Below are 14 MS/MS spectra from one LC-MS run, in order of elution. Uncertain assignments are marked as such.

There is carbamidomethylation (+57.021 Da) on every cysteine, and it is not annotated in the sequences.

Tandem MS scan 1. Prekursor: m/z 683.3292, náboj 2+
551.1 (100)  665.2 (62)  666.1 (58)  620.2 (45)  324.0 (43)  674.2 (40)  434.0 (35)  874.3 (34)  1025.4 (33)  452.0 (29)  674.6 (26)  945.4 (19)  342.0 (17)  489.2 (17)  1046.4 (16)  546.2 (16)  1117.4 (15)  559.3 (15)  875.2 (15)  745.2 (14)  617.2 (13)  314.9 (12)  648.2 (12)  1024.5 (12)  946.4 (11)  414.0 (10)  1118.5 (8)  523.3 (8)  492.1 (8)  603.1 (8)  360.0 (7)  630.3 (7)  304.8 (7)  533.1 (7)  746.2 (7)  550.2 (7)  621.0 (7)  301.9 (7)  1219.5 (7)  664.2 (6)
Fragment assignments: 489.2 -> y5; 617.2 -> y6 +Q; 745.2 -> y7 +Q; 874.3 -> y8 +E; 945.4 -> y9 +A; 1046.4 -> y10 +T; 1117.4 -> y11 +A; 559.3 -> y11++; 492.1 -> b5; 1219.5 -> b12; 550.2 -> y11-H2O++; 301.9 -> b3-H2O; 603.1 -> b6-H2O; 674.2 -> prec-H2O++; 746.2 -> y7 13C; 875.2 -> y8 13C; 946.4 -> y9 13C; 1118.5 -> y11 13C
Ranking:
1) FTATAEQQGGVEK (prob. 90%)

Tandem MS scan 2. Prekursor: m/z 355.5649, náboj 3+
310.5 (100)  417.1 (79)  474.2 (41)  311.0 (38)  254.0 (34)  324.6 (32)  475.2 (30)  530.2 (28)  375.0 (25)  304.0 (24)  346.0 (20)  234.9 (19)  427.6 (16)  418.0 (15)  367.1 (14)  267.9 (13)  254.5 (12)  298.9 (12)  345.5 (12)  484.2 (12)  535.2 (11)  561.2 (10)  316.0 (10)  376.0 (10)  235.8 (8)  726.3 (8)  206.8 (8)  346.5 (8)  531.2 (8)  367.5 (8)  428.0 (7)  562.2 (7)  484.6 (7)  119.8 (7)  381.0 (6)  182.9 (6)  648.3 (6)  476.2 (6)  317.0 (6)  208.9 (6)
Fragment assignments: 304.0 -> y2 +ER; 417.1 -> y3 +L; 208.9 -> y3++; 530.2 -> y4 +I; 726.3 -> y6 +PV; 427.6 -> y7++ +K; 484.2 -> y8++ +L; 535.2 -> b5; 267.9 -> b5++; 648.3 -> b6 +I; 324.6 -> b6++; 381.0 -> b7++ +L; 182.9 -> a2; 311.0 -> a3; 418.0 -> y3 13C; 531.2 -> y4 13C
Ranking:
1) PLKPVILER (prob. 99%)

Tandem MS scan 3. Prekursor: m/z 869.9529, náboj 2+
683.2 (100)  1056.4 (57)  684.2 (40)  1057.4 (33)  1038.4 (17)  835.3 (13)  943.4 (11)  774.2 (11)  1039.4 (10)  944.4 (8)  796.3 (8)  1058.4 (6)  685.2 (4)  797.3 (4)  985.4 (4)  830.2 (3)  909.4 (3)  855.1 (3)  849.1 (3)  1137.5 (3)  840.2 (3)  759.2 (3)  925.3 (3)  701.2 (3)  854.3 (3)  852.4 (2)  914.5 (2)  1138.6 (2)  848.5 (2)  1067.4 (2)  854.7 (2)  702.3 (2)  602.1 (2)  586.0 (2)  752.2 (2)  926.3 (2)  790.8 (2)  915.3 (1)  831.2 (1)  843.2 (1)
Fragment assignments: 683.2 -> y6; 796.3 -> y7 +I; 909.4 -> y8 +I; 1038.4 -> y9 +E; 1137.5 -> y10 +V; 701.2 -> b8; 830.2 -> b9 +E; 943.4 -> b10 +I; 1056.4 -> b11 +I; 925.3 -> b10-H2O; 684.2 -> y6 13C; 797.3 -> y7 13C; 831.2 -> b9 13C; 926.3 -> b10-H2O 13C; 944.4 -> b10 13C; 1039.4 -> y9 13C; 1057.4 -> b11 13C; 1138.6 -> y10 13C
Ranking:
1) AAATDTAVEIIPPEQGR (prob. 90%)

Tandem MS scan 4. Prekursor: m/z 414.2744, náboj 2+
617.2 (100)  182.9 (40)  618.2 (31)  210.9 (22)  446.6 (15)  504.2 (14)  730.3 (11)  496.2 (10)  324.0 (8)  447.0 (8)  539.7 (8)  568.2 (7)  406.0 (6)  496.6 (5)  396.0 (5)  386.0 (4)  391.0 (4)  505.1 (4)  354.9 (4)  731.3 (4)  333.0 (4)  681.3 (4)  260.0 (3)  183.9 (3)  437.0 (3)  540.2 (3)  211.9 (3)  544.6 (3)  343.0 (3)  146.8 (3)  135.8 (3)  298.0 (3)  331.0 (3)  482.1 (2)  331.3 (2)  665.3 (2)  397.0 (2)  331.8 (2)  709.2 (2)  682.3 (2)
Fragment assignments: 146.8 -> y1 +K; 260.0 -> y2 +I; 391.0 -> y3 +M; 504.2 -> y4 +I; 617.2 -> y5 +I; 730.3 -> y6 +I; 210.9 -> b2 +PI; 324.0 -> b3 +I; 437.0 -> b4 +I; 568.2 -> b5 +M; 681.3 -> b6 +I; 182.9 -> a2; 540.2 -> a5; 505.1 -> y4 13C; 618.2 -> y5 13C; 682.3 -> b6 13C; 731.3 -> y6 13C
Ranking:
1) PIIIMIK (prob. 99%)

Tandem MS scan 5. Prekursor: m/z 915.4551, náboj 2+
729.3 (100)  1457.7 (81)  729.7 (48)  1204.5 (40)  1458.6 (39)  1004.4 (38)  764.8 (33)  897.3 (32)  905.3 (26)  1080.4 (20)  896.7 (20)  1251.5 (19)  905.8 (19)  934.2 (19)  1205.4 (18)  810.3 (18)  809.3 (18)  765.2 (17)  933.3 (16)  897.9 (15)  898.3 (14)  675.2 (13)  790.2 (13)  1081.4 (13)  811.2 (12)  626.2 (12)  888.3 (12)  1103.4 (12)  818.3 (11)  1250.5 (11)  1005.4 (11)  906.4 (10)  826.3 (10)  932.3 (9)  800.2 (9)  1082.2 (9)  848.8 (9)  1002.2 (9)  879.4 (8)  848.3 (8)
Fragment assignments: 675.2 -> y6; 790.2 -> y7 +D; 905.3 -> y8 +D; 1004.4 -> y9 +V; 1103.4 -> y10 +V; 1204.5 -> y11 +T; 1457.7 -> y14 +PGV; 729.3 -> y14++; 764.8 -> y15++ +A; 800.2 -> y16++ +A; 626.2 -> b7; 826.3 -> b9 +TV; 888.3 -> y8-NH3; 1005.4 -> y9 13C; 1205.4 -> y11 13C; 1458.6 -> y14 13C
Ranking:
1) MVAAPGVTVVDDGTIDNR (prob. 99%)

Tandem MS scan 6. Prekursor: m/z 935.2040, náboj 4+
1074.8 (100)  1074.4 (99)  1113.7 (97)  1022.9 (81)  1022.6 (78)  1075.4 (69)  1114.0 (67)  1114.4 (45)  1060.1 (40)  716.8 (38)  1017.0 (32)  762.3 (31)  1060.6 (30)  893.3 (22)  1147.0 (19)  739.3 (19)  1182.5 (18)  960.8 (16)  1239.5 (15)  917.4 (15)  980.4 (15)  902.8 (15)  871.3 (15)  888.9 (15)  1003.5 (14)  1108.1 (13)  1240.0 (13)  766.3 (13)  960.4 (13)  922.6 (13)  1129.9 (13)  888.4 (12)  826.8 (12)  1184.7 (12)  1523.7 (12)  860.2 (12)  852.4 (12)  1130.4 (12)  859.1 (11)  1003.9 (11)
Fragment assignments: 766.3 -> y7; 917.4 -> y17++; 1074.8 -> y20++ +PCG; 716.8 -> y20+++; 1182.5 -> y22++ +SQ; 1239.5 -> y23++ +D; 826.8 -> y23+++; 922.6 -> y26+++ +SSI; 960.8 -> y27+++ +N; 1003.5 -> y28+++ +E; 1060.1 -> y30+++ +IG; 1113.7 -> y31+++ +C; 1022.6 -> y29+++ or b20-H2O++
Ranking:
1) VSLVCIGENSSIDSQPCGGTHVSETQEVGQIHIAK via the M+1 peak (prob. 85%)

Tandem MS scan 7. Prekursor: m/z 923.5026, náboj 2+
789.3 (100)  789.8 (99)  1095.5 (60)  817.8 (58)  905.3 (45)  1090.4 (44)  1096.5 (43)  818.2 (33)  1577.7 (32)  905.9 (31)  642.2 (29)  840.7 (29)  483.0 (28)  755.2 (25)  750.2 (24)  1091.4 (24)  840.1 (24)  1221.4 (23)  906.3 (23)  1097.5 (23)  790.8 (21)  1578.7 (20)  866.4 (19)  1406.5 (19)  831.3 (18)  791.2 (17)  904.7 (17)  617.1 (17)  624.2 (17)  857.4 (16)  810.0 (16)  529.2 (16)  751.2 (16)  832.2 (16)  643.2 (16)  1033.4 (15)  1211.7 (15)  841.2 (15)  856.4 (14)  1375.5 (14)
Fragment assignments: 617.1 -> y6; 831.3 -> y8 +TL; 1033.4 -> y10 +TT; 1090.4 -> y11 +G; 1221.4 -> y12 +M; 1406.5 -> y15 +GGA; 810.0 -> y17++ +VL; 866.4 -> y18++ +I; 624.2 -> b7; 755.2 -> b8 +M; 857.4 -> y18-H2O++; 1091.4 -> y11 13C
Ranking:
1) IIVLGGAMGTTTLNADAVK via the M+1 peak (prob. 30%)

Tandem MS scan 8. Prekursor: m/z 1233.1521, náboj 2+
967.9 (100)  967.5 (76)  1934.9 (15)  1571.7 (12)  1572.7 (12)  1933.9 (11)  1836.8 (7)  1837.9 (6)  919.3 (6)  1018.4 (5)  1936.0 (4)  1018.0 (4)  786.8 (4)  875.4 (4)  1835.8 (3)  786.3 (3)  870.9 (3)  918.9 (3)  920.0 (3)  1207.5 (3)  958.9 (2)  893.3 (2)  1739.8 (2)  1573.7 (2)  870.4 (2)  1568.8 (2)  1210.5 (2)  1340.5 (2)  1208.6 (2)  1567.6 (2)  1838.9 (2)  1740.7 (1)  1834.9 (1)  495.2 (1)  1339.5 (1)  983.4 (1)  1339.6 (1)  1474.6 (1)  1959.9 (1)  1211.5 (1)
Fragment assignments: 1207.5 -> y10; 1571.7 -> y14; 786.8 -> y14++; 1739.8 -> y16 +PA; 870.9 -> y16++; 1836.8 -> y17 +P; 918.9 -> y17++; 1933.9 -> y18 +P; 967.9 -> y18++; 1018.4 -> y19++ +T; 893.3 -> b10; 875.4 -> b10-H2O; 1208.6 -> y10 13C; 1572.7 -> y14 13C; 1740.7 -> y16 13C; 1837.9 -> y17 13C; 1934.9 -> y18 13C
Ranking:
1) TSVAATPPPAPPAVNSSWQVAIFR via the M+1 peak (prob. 90%)

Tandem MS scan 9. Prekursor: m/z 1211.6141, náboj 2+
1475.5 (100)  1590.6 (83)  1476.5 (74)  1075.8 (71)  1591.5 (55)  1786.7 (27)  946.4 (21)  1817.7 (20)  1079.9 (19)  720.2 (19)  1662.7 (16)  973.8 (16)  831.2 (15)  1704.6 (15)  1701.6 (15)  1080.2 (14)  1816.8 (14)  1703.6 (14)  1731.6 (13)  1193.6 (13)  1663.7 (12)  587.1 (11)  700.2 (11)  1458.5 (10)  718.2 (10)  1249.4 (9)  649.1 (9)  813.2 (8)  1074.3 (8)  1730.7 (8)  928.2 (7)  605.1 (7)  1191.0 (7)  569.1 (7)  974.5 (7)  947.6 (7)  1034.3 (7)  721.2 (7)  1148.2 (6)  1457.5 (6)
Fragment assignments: 649.1 -> y7; 720.2 -> y8 +A; 1034.3 -> y11 +NTV; 1249.4 -> y13 +TN; 1475.5 -> y15 +PE; 1590.6 -> y16 +D; 1703.6 -> y17 +I; 1816.8 -> y18 +L; 605.1 -> b6; 718.2 -> b7 +L; 831.2 -> b8 +I; 946.4 -> b9 +D; 1701.6 -> b16; 1457.5 -> y15-H2O; 1458.5 -> y15-NH3; 587.1 -> b6-H2O; 700.2 -> b7-H2O; 813.2 -> b8-H2O; 928.2 -> b9-H2O; 721.2 -> y8 13C; 1476.5 -> y15 13C; 1591.5 -> y16 13C; 1704.6 -> y17 13C
Ranking:
1) LSGSFILIDPETNNTVAGGMVTGK via the M+1 peak (prob. 85%)

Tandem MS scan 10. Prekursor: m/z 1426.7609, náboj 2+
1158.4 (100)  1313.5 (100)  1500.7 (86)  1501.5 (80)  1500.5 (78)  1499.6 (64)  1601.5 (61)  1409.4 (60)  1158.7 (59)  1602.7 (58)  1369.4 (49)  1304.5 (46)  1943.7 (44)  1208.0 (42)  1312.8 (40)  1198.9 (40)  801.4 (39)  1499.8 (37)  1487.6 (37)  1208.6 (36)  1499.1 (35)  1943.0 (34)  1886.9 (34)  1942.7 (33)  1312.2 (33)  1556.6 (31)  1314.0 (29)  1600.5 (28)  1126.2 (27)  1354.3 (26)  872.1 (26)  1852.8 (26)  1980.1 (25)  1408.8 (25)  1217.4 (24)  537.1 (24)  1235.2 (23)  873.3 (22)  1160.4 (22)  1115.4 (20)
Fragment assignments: 801.4 -> y7; 872.1 -> y8 +A; 1499.6 -> y15; 1600.5 -> y16 +T; 1158.4 -> y23++; 1208.0 -> y24++ +V; 1312.8 -> y26++ +PI; 537.1 -> b5; 1980.1 -> b20
Ranking:
1) QVPIVPLYGGQVTPVSGSAEAPDSLELK via the M+1 peak (prob. 50%)

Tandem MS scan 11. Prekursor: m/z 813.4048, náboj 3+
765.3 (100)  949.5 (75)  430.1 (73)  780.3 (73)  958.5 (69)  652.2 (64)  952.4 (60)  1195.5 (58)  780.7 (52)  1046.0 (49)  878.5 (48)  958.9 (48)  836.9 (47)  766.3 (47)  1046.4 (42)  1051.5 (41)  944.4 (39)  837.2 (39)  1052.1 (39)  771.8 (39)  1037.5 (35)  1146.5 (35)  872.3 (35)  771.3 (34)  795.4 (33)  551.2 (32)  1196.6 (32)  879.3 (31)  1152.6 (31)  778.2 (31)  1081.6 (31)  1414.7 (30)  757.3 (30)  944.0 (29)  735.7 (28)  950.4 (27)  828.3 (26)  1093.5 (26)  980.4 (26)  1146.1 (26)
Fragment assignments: 551.2 -> y5; 652.2 -> y6 +T; 765.3 -> y7 +I; 878.5 -> y8 +I; 949.5 -> y9 +A; 958.5 -> y18++; 1051.5 -> y20++ +SV; 780.3 -> b15++; 836.9 -> b16++ +I; 944.4 -> b18++ +IT; 1046.0 -> b20++ +FG; 1081.6 -> b21++ +A; 1146.5 -> b22++ +E; 952.4 -> b9-H2O; 735.7 -> b14-H2O++; 828.3 -> b16-H2O++ or b16-NH3++; 766.3 -> y7 13C; 950.4 -> y9 13C
Ranking:
1) DGYSVPLHTADGFQAIITFGAEK via the M+1 peak (prob. 90%)

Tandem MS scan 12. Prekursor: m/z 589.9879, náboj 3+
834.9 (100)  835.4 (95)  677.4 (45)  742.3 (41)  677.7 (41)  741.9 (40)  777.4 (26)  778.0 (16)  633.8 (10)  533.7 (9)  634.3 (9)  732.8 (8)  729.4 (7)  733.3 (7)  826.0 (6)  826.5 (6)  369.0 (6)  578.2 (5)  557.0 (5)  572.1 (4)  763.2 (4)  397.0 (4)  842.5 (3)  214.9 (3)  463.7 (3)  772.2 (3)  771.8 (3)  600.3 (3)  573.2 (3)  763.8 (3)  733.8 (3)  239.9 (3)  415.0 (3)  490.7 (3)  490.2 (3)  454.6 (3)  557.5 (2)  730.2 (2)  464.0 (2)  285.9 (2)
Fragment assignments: 600.3 -> y6; 729.4 -> y7 +E; 842.5 -> y8 +L; 490.2 -> y9++ +H; 533.7 -> y10++ +S; 633.8 -> y12++ +SI; 677.4 -> y13++ +S; 742.3 -> y14++ +E; 777.4 -> y15++ +A; 834.9 -> y16++ +N(deam); 415.0 -> b4; 463.7 -> b9++; 397.0 -> b4-H2O; 572.1 -> b6-NH3; 730.2 -> y7 13C
Ranking:
1) VN(deam)AESSISHLEALLGVK (prob. 98%)

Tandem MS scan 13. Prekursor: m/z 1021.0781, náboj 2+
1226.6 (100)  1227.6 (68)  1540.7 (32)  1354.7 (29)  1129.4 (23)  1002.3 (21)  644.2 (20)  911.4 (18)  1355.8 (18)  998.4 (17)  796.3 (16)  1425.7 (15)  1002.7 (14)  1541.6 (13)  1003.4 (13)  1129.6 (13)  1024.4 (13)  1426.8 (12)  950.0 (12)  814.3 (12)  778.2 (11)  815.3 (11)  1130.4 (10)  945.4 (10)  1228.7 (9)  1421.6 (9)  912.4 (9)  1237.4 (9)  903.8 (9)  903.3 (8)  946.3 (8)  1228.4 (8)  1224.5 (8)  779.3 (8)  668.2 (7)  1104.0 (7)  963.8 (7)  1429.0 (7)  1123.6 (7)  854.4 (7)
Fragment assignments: 644.2 -> y6; 945.4 -> y9 +MAV; 1129.6 -> y11 +AL; 1226.6 -> y12 +P; 1354.7 -> y13 +Q; 1425.7 -> y14 +A; 1540.7 -> y15 +N(deam); 963.8 -> y19++; 814.3 -> b8; 911.4 -> b9 +P; 668.2 -> b7-H2O; 796.3 -> b8-H2O; 912.4 -> b9 13C; 1130.4 -> y11 13C; 1227.6 -> y12 13C; 1355.8 -> y13 13C; 1426.8 -> y14 13C; 1541.6 -> y15 13C
Ranking:
1) LTLTAN(deam)AQPALMAVSIAVVR via the M+1 peak (prob. 40%)
2) LTLTANAQ(deam)PALMAVSIAVVR via the M+1 peak (prob. 40%)

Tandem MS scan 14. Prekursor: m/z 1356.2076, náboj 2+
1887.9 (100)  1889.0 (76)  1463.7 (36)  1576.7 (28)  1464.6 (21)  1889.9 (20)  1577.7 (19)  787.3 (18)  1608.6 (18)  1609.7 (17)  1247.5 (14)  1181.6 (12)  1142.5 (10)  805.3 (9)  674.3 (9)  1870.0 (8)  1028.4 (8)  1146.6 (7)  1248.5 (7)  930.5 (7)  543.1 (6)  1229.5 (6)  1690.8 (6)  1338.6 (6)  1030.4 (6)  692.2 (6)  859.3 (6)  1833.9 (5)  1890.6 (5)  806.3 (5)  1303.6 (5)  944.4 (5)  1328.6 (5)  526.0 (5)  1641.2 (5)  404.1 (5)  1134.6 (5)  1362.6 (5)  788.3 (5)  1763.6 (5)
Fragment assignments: 944.4 -> y10; 1146.6 -> y12 +SD; 1362.6 -> y14 +DT; 1463.7 -> y15 +T; 1576.7 -> y16 +I; 1887.9 -> y19 +PTL; 1134.6 -> b11; 1870.0 -> y19-H2O; 1142.5 -> y23-H2O++; 692.2 -> b7-H2O; 805.3 -> b8-H2O; 1247.5 -> y13 or b12; 1464.6 -> y15 13C; 1577.7 -> y16 13C; 1889.0 -> y19 13C
Ranking:
1) SYGTTSLLPTLITDTSDASIAAIEAAK via the M+1 peak (prob. 90%)

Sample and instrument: Taxonomy: Rhizobium cf. leguminosarum. Sample details: material: whole cell lysate; treatment: sulfoquinovose. Protease: trypsin. Peptides were fragmented with CID and the spectra were recorded on LTQ Orbitrap Elite. Fragment m/z values are accurate only to about 0.5.